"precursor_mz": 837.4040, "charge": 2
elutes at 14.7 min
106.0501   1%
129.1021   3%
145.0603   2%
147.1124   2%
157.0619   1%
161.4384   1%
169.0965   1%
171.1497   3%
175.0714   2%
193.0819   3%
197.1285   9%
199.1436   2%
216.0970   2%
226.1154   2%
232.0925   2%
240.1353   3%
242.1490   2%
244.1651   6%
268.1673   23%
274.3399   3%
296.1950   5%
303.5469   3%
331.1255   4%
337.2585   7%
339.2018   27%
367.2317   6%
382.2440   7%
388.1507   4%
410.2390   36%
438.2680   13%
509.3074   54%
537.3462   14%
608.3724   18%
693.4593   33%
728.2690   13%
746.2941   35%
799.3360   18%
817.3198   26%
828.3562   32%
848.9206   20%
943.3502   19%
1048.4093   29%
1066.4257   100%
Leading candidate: VVPVAAAPAGSSSGSDAGSS
Confidence in the match: 0.90
PTMs: none
Calculated mass: 1672.7904 Da
Mass error: +1.8 ppm
Matched intensity: 47%
Protein's organism: Chlamydomonas reinhardtii
Observed mass: 1672.793 Da
Labelled peaks:
* 106.0501 = y1
* 193.0819 = y2
* 1066.4257 = y13
* 199.1436 = b2
* 296.1950 = b3
* 537.3462 = b6
* 608.3724 = b7
* 175.0714 = y2-H2O
* 232.0925 = y3-H2O
* 1048.4093 = y13-H2O
* 171.1497 = a2
* 216.0970 = int. AGS
* 240.1353 = int. AAP
* 242.1490 = int. VAA
* 268.1673 = int. PVA
* 331.1255 = int. GSDA
* 339.2018 = int. PVAA
* 367.2317 = int. VPVA
* 410.2390 = int. PVAAA

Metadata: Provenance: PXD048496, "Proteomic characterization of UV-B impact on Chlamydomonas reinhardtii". In terms of species, the sample is from Chlamydomonas reinhardtii. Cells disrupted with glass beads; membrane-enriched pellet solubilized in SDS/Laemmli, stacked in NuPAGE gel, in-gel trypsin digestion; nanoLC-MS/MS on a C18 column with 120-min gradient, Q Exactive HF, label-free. Sample details: material: cells, membrane-enriched pellet; treatment: UV-B; time: 16 h; medium: High Salt Medium. Proteins were proteolysed with trypsin. MS instrument: Q Exactive HF.